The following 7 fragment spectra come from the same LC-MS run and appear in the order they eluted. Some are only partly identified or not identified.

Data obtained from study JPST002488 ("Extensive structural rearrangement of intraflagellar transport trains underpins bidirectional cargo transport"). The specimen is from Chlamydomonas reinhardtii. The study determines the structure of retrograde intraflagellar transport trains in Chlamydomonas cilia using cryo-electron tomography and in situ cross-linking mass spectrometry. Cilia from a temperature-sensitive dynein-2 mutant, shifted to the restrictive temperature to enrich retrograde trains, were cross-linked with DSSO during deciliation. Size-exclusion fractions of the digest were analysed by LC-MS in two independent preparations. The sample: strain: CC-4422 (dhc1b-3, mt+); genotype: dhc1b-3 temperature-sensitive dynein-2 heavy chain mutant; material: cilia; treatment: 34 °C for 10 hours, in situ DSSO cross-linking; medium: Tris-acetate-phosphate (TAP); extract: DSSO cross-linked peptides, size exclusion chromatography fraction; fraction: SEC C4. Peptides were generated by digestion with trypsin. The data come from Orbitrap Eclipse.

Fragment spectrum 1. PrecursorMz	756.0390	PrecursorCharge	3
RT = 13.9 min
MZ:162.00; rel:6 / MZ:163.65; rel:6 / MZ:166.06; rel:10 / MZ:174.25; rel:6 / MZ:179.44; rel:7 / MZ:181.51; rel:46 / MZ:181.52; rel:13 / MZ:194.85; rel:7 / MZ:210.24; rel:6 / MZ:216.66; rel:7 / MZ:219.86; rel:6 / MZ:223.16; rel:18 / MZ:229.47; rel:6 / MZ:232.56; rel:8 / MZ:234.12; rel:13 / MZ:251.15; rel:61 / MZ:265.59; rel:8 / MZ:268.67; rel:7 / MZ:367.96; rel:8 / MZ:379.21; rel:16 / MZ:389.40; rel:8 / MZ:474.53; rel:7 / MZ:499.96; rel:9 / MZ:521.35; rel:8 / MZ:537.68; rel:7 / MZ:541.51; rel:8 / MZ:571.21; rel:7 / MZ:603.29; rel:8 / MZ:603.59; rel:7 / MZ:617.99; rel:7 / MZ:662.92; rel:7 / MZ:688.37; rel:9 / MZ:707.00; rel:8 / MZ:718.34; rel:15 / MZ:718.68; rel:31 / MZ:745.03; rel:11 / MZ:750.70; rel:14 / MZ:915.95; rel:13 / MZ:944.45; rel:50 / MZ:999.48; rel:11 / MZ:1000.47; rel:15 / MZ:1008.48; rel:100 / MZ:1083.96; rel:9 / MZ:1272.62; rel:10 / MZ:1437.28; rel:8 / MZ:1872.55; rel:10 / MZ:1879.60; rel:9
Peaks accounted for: 688.37 (y8), 1272.62 (y15), 915.95 (y21++), 944.45 (y22++ +G), 1008.48 (y23++ +Q), 718.34 (y24+++ +H), 251.15 (b2 +LH), 379.21 (b3 +Q), 603.29 (b12++), 999.48 (y23-H2O++), 223.16 (a2), 718.68 (y24+++ isotope)
Possible identities: {"LHQGGGNSSRPNSAGSAAGSIGGAR": 0.90}
Modifications: none; Mass error: -0.3 ppm

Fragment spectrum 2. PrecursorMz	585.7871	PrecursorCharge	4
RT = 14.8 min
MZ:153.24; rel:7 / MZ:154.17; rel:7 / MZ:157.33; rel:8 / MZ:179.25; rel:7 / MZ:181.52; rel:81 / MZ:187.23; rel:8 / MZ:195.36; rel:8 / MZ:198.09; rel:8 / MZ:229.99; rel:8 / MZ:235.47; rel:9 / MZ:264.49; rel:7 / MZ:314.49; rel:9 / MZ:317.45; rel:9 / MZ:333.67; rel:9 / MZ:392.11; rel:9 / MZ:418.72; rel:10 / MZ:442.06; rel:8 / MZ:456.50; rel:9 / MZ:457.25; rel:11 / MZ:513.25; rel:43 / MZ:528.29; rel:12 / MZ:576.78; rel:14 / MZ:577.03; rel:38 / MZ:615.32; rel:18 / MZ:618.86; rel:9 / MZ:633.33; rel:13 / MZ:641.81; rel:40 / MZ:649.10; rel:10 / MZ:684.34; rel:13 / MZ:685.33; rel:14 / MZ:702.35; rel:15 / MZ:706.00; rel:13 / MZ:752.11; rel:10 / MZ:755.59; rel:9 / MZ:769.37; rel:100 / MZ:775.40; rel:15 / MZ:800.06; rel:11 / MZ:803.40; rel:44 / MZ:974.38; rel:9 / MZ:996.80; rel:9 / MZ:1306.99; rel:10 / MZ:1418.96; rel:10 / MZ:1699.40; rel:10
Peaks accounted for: 633.33 (y7), 641.81 (y14++), 685.33 (y15++ +S), 769.37 (y17++ +PA), 513.25 (y17+++), 457.25 (b5), 528.29 (b6 +A), 615.32 (b7 +S), 702.35 (b8 +S), 803.40 (b9 +T), 684.34 (b8-H2O), 775.40 (a9)
Possible identities: {"RVSGGASSTPASPDVGSGHAATAGSR": 0.90}
Modifications: none; Mass error: -0.9 ppm

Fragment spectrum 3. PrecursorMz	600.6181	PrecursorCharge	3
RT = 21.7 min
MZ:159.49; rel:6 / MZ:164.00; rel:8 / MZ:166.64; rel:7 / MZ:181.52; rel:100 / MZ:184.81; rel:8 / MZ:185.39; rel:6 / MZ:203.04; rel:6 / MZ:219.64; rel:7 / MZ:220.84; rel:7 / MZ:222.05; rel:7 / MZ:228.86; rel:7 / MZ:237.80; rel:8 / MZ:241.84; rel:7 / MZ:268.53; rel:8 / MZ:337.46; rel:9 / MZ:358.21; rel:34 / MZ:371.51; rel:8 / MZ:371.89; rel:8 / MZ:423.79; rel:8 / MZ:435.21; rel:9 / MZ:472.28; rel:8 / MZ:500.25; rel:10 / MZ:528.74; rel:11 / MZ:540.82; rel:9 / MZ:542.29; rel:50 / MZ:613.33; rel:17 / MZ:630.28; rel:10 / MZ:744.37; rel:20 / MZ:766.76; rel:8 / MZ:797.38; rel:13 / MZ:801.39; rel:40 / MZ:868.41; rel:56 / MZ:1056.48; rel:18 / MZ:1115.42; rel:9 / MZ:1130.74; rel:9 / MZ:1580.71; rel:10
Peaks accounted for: 358.21 (y4), 542.29 (y6 +PS), 613.33 (y7 +A), 744.37 (y8 +M), 801.39 (y9 +G), 500.25 (b6), 797.38 (b9 +PAE), 868.41 (b10 +A), 1056.48 (b12 +MG), 528.74 (b12++)
Possible identities: {"KAGGGEPAEAMGMAPSPGGK": 0.90}
Modifications: none; Mass error: -1.0 ppm

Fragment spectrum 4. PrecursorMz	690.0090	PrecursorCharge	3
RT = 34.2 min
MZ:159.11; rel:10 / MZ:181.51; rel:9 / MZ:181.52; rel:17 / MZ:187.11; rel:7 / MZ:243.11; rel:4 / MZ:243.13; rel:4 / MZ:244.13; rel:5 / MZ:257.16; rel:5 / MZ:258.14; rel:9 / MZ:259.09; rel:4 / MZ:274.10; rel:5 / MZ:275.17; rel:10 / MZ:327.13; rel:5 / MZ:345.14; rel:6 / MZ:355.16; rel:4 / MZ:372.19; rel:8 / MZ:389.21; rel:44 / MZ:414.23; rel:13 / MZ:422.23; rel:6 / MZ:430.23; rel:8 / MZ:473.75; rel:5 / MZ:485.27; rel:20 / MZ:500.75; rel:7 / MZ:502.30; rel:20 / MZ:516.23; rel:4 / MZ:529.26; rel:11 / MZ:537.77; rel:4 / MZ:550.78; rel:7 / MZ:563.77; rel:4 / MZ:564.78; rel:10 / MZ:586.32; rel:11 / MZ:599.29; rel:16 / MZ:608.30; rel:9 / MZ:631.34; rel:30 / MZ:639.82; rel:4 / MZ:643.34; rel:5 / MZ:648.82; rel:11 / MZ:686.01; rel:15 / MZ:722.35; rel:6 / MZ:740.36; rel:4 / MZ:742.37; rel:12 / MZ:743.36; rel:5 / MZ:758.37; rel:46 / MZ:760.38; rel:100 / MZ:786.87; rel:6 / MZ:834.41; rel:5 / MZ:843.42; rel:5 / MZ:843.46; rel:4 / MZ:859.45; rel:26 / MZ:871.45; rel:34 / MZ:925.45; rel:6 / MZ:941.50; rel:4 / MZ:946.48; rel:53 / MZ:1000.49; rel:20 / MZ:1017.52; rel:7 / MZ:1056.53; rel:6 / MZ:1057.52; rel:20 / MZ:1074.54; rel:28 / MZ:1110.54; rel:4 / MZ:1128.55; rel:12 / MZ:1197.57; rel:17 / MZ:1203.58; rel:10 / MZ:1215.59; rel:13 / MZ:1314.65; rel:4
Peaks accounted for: no assignments
Possible identities: unidentified

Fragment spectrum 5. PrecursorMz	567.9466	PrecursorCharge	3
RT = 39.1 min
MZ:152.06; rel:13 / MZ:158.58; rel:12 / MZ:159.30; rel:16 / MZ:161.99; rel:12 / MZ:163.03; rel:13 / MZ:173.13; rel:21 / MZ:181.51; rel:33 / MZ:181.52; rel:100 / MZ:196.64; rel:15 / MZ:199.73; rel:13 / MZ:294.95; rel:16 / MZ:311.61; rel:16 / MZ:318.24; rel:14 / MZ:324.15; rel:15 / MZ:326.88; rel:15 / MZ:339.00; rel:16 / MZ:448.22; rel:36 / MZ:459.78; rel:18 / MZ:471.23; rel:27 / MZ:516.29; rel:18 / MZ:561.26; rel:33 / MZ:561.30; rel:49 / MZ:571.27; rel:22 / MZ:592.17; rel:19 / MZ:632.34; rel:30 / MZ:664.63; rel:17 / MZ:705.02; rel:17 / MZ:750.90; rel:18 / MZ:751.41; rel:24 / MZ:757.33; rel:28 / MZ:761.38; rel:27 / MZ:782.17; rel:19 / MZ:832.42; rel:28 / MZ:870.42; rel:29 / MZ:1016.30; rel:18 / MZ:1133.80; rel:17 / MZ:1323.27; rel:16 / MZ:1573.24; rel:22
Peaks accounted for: 561.30 (y5), 632.34 (y6 +A), 761.38 (y7 +E), 471.23 (b8++), 571.27 (b10++ +EA), 173.13 (a2)
Possible identities: {"TVHKQSMEEADLASR": 0.60}

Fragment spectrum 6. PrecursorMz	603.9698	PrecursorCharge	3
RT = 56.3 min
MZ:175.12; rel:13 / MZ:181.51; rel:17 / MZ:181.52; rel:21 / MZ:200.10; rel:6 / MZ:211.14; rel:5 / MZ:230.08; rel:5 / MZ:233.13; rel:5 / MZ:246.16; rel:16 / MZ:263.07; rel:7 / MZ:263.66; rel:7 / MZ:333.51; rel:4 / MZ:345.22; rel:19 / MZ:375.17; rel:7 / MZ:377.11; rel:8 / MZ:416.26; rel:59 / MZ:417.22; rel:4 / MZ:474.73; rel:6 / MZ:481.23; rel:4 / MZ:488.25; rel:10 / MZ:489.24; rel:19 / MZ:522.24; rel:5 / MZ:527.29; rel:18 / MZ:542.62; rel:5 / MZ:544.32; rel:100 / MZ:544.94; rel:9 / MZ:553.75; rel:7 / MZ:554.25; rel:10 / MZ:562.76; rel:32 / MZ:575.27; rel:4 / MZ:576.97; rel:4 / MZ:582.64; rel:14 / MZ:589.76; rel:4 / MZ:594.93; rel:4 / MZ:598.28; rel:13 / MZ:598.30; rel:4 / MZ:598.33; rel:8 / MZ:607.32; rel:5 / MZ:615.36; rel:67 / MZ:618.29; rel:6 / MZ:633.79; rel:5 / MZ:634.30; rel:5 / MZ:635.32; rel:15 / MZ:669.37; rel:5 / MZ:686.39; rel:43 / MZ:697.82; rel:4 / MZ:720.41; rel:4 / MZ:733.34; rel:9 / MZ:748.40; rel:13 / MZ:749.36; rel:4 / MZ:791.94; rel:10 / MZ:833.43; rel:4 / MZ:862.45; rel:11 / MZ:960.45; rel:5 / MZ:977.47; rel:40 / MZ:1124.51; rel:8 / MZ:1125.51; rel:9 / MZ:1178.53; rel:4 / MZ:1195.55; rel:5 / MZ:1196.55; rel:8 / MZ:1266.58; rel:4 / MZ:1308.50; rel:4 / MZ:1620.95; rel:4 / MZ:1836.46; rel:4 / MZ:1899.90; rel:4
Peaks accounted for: 175.12 (y1 +R), 246.16 (y2 +A), 345.22 (y3 +V), 416.26 (y4 +A), 544.32 (y5 +Q), 615.36 (y6 +A), 686.39 (y7 +A), 833.43 (y8 +M(+15.99)), 417.22 (y8++), 474.73 (y9++ +D), 211.14 (b2 +LP), 488.25 (b4 +YN), 635.32 (b5 +F), 748.40 (b6 +L), 862.45 (b7 +N), 977.47 (b8 +D), 1124.51 (b9 +M(+15.99)), 1195.55 (b10 +A), 1266.58 (b11 +A), 527.29 (y5-NH3), 598.33 (y6-NH3), 669.37 (y7-NH3), 618.29 (b5-NH3), 960.45 (b8-NH3), 1178.53 (b10-NH3), 607.32 (a5), 720.41 (a6), 582.64 (prec-CH4SO+++), 598.30 (prec-NH3+++), 200.10 (int AQ), 230.08 (int ND), 263.07 (int DM(+15.99)), 375.17 (int PYN), 377.11 (int NDM(+15.99)), 522.24 (int PYNF), 749.36 (int PYNFLN), 1125.51 (b9 isotope)
Possible identities: {"LPYNFLNDM(+15.99)AAQAVAR": 0.90, "PLYNFLNDM(+15.99)AAQAVAR": 0.10}
Modifications: oxidation on M9; Mass error: -0.2 ppm

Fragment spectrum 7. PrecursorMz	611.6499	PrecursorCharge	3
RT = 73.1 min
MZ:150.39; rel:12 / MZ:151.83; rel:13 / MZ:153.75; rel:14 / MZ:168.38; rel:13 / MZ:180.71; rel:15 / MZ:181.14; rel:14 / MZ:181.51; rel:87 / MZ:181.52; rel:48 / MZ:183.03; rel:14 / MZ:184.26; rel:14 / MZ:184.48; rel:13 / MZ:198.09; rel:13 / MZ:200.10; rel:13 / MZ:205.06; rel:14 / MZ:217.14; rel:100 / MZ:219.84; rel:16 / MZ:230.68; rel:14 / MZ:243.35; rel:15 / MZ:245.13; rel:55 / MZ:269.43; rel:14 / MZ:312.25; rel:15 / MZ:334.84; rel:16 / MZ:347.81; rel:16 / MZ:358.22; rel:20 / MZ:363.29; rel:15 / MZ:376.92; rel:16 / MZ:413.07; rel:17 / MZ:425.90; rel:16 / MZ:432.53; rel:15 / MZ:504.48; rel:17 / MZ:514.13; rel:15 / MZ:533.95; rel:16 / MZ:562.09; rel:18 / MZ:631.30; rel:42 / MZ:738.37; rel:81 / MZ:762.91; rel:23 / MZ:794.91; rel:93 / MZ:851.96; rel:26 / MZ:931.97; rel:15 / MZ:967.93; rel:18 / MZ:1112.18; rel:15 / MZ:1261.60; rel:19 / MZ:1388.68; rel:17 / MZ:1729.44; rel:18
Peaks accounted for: 1261.60 (y10), 631.30 (y10++), 738.37 (y12++ +TL), 794.91 (y13++ +I), 245.13 (b2 +ML), 358.22 (b3 +I), 762.91 (y13-CH4SO++), 217.14 (a2)
Possible identities: {"MLITLANFM(+15.99)HEELVR": 0.45}